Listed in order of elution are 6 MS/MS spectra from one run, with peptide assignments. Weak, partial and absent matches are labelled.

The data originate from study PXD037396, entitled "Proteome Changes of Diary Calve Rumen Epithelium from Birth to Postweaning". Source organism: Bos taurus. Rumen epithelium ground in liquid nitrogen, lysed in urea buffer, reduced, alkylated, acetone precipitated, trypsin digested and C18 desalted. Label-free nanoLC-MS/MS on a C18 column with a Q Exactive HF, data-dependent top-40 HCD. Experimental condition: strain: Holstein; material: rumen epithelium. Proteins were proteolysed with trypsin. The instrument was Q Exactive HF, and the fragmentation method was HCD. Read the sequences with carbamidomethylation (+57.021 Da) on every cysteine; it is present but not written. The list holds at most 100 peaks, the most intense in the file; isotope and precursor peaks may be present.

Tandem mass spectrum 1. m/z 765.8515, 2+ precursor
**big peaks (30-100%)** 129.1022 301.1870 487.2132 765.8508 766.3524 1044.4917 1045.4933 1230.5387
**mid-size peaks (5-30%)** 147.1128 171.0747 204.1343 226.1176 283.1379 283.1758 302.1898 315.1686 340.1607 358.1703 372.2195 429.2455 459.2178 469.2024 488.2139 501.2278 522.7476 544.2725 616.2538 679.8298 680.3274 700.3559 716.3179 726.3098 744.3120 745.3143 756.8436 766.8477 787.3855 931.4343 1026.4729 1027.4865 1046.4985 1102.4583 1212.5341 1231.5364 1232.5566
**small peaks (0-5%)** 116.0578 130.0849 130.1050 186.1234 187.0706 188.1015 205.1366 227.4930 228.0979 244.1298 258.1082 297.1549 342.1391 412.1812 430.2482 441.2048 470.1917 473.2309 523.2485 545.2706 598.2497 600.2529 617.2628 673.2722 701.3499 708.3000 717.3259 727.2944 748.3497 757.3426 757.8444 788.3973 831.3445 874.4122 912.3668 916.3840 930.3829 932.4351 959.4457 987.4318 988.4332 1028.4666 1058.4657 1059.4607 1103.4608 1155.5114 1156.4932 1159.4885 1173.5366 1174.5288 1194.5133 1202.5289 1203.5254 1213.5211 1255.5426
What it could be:
1) GDKGEP[+15.9949]GSSGVDGAPGK | 90%
Chemical formula: C61H99N19O27 | Theoretical neutral mass: 1529.6958 Da | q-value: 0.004 | Order not shown by the fragments: G1-D2, K3-G4, G10-V11
Fragment assignments: y1-H2O = 129.10, y1-NH3 = 130.08, y1-H2O 13C = 130.11, y1 = 147.11, int(P[+15.9949]G) = 171.07, y2-H2O = 186.12, int(GE) = 187.07, y2 = 204.13, y2 13C = 205.14, int(GAP) = 226.12, int(DK) = 244.13, int(P[+15.9949]GS) = 258.11, b3-H2O = 283.14, y3-H2O = 283.18, y3 = 301.19, y3 13C = 302.19, b4-H2O = 340.16, b4 = 358.17, y4 = 372.22, y5 = 429.25, y5 13C = 430.25, a5 = 459.22, b5-H2O = 469.20, b5-NH3 = 470.19, b5 = 487.21, b5 13C = 488.21, int(P[+15.9949]GSSGV) = 501.23, y12²⁺ = 522.75, y12²⁺ 13C = 523.25, y6 = 544.27, y6 13C = 545.27, b6 = 600.25, y15²⁺ = 679.83, y15²⁺ 13C = 680.33, y8 = 700.36, a8 = 716.32, a8 13C = 717.33, b8-H2O = 726.31, b8-NH3 = 727.29, b8 = 744.31, b8 13C = 745.31, p-H2O²⁺ = 756.84, p-H2O²⁺ 13C = 757.34, p-H2O²⁺ 13C2 = 757.84, p²⁺ = 765.85, p²⁺ 13C = 766.35, p²⁺ 13C2 = 766.85, y9 = 787.39, b9 = 831.34, y10 = 874.41, y11 = 931.43, y11 13C = 932.44, a11 = 959.45, b11 = 987.43, b11 13C = 988.43, y12-H2O = 1026.47, y12 = 1044.49, y12 13C = 1045.49, y12 13C2 = 1046.50, b12 = 1102.46, b12 13C = 1103.46, y13-H2O = 1155.51, y13-NH3 = 1156.49, b13 = 1159.49, y13 = 1173.54, a14 = 1202.53, a14 13C = 1203.53, b14-H2O = 1212.53, y14-NH3 = 1213.52, b14 = 1230.54, b14 13C = 1231.54

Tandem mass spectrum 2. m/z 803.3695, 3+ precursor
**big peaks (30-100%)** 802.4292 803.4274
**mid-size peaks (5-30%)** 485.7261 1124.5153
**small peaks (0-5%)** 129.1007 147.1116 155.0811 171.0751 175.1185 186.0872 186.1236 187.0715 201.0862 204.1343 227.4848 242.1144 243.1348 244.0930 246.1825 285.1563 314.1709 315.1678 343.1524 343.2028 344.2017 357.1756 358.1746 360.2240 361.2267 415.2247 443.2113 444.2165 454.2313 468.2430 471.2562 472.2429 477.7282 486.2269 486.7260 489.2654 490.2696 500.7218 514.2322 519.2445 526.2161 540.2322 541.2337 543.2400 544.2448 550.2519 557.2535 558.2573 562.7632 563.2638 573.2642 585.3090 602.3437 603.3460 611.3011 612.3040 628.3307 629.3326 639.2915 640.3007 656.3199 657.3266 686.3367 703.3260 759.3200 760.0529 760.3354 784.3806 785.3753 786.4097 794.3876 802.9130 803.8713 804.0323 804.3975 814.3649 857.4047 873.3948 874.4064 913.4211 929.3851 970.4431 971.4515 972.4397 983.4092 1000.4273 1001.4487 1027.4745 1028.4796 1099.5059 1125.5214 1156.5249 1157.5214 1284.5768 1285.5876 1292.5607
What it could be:
1) GESGNKGEP[+15.9949]GAVGQPGPP[+15.9949]GPSGEEGK | 70%
Fragment assignments: y1-H2O = 129.10, y1 = 147.11, int(PG) = 155.08, int(P[+15.9949]G) = 171.08, int(GQ) = 186.09, y2-H2O = 186.12, b2 = 187.07, y2 = 204.13, int(P[+15.9949]GA) = 242.11, int(VGQ) = 285.16, y3-H2O = 315.17, y10²⁺ = 485.73, y10²⁺ 13C = 486.23, y10²⁺ 13C2 = 486.73, b11²⁺ = 500.72, y11²⁺ = 514.23, y5 = 519.24, b12²⁺ = 550.25, y12²⁺ = 562.76, y12²⁺ 13C = 563.26, b6 = 573.26, y7 = 703.33, b8 = 759.32, y8 = 760.34, y9 = 873.39, b10 = 929.39, y10 = 970.44, y10 13C = 971.45, a11 = 972.44, b11-NH3 = 983.41, b11 = 1000.43, y11 = 1027.47, y11 13C = 1028.48, b12 = 1099.51, y12 = 1124.52, y12 13C = 1125.52, b13 = 1156.52, b13 13C = 1157.52, b14 = 1284.58, b14 13C = 1285.59, y14-NH3 = 1292.56

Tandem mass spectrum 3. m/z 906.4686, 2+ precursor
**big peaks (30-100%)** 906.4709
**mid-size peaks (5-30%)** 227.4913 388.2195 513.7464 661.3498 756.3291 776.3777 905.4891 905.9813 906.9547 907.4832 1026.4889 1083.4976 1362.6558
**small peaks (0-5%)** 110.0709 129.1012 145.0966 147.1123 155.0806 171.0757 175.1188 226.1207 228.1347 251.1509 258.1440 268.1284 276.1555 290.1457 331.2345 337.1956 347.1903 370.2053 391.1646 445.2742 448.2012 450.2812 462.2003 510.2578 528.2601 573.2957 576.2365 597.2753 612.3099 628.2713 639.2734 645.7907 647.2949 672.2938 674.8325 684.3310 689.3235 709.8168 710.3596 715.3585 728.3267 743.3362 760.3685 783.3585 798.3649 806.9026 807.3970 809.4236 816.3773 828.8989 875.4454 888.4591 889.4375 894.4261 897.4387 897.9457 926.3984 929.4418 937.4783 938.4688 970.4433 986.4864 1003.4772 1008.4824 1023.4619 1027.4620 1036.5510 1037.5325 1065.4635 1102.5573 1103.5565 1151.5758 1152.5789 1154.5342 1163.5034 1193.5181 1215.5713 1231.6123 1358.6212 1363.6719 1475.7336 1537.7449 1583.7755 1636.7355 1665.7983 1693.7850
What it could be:
1) KAHLMEVQVN[+0.9840]GGTVAEK | 99%
Chemical formula: C77H130N22O26S | Theoretical neutral mass: 1810.9247 Da | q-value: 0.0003 | Order not shown by the fragments: K1-A2, G11-V14
Fragment assignments: imm(H) = 110.07, y1-H2O = 129.10, y1 = 147.11, y2-H2O = 258.14, y2 = 276.16, b3 = 337.20, y3 = 347.19, b4 = 450.28, b9-NH3²⁺ = 510.26, y7 = 661.35, b13-H2O²⁺ = 674.83, b6 = 710.36, b15-NH3²⁺ = 760.37, y8 = 776.38, y15²⁺ = 806.90, y15²⁺ 13C = 807.40, b7 = 809.42, y9 = 875.45, b8 = 937.48, y10-NH3 = 986.49, b9 = 1036.55, y11 = 1102.56, y11 13C = 1103.56, b10 = 1151.58, b10 13C = 1152.58, y12 = 1231.61, y13 = 1362.66, y14 = 1475.73, b16 = 1665.80

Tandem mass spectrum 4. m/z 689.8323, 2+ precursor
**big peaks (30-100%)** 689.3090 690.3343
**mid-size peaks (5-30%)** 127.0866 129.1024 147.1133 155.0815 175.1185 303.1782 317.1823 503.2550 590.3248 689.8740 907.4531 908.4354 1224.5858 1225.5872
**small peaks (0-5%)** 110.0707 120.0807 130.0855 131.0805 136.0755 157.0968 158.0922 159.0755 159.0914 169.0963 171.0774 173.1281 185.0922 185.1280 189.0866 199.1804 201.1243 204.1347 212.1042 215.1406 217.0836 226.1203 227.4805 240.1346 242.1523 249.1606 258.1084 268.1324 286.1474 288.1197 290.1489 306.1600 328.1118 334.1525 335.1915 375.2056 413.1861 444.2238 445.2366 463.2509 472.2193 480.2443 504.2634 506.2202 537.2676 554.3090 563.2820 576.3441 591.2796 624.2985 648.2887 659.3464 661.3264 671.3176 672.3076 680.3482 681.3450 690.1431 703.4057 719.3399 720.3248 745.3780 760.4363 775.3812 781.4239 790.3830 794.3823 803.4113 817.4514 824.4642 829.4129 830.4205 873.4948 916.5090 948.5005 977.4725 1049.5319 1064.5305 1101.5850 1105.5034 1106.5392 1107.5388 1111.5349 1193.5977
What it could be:
1) GPP[+15.9949]GFP[+15.9949]GISGYP[+15.9949]GK | 75%
Fragment assignments: imm(F) = 120.08, a2 = 127.09, y1-H2O = 129.10, y1-NH3 = 130.09, imm(Y) = 136.08, y1 = 147.11, b2 = 155.08, y2 = 204.13, a3 = 240.13, b3 = 268.13, y3 = 317.18, a5 = 444.22, b5 = 472.22, y4 = 480.24, y5 = 537.27, int(P[+15.9949]GISGY) = 591.28, y6 = 624.30, y13²⁺ = 661.33, y9 = 907.45, y11 = 1111.53, y12 = 1224.59, y12 13C = 1225.59

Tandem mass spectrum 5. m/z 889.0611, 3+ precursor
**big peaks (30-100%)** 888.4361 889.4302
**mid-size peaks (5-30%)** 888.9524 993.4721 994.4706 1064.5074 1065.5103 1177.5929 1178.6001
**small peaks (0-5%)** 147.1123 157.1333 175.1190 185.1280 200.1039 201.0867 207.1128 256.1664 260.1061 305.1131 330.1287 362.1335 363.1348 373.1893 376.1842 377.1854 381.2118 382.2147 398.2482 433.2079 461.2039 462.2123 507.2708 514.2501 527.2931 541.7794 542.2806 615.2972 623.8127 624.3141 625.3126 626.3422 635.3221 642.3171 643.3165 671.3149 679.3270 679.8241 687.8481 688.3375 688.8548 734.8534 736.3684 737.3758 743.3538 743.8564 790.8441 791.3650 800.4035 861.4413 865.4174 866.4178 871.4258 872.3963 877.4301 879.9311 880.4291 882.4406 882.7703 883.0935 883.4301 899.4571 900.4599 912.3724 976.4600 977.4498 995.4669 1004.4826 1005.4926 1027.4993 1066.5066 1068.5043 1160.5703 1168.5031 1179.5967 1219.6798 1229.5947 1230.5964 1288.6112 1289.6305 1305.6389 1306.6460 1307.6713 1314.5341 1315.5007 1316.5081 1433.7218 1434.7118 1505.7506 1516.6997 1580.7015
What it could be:
1) ALAEEVEVQDGPNEDGEM[+15.9949]FMRPGK with an M+1 precursor | 45%
2) ALAEEVEVQ[+0.9840]DGPNEDGEMFM[+15.9949]RPGK | 5%
Fragment assignments, assuming the first: y1 = 147.11, a2 = 157.13, b2 = 185.13, b3 = 256.17, y7-NH3²⁺ = 433.21, b5 = 514.25, y14²⁺ = 790.84, y7-NH3 = 865.42, y7-NH3 13C = 866.42, y7 = 882.44, y8-H2O = 993.47, y8-H2O 13C = 994.47, y8-H2O 13C2 = 995.47, y9 = 1068.50, y14 = 1580.70

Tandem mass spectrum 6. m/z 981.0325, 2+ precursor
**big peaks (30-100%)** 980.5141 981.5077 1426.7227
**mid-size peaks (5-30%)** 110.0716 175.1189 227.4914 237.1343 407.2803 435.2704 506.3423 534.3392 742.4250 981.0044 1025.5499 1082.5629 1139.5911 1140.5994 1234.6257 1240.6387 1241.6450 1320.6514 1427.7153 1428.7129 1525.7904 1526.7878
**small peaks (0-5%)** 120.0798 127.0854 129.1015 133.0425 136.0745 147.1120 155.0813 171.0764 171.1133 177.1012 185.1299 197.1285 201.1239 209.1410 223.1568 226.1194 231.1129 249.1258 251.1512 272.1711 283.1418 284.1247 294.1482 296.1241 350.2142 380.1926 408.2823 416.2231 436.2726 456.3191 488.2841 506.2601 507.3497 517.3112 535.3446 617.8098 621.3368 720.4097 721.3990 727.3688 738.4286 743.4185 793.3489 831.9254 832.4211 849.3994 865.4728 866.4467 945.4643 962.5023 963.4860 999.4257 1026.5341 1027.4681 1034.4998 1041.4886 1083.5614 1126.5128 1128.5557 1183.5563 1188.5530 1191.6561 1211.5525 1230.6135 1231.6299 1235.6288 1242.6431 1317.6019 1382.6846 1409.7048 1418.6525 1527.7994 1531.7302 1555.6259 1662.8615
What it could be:
1) ALLHVWTGGPWPQGATLR with an M+1 precursor | 99%
Chemical formula: C92H138N26O22 | Theoretical neutral mass: 1959.0479 Da | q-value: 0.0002 | Order not shown by the fragments: A1-L2, P10-W11, P12-Q13, G14-L17
Fragment assignments: imm(H) = 110.07, int(GP-CO) = 127.09, int(GP) = 155.08, y1 = 175.12, b2 = 185.13, int(HV-CO) = 209.14, int(LH-CO) = 223.16, int(PQ) = 226.12, int(HV) = 237.13, int(LH) = 251.15, int(PQG) = 283.14, b4 = 435.27, b4 13C = 436.27, a5 = 506.34, a5 13C = 507.35, y5 = 517.31, b5 = 534.34, b5 13C = 535.34, b6 = 720.41, y7 = 742.43, y15²⁺ = 831.93, y15²⁺ 13C = 832.42, y9 = 1025.55, y10 = 1082.56, y10 13C = 1083.56, y11 = 1139.59, y11 13C = 1140.60, y12 = 1240.64, y12 13C = 1241.65, y12 13C2 = 1242.64, y13-NH3 = 1409.70, y13 = 1426.72, y13 13C = 1427.72, y13 13C2 = 1428.71, y14 = 1525.79, y14 13C = 1526.79, y14 13C2 = 1527.80, y15 = 1662.86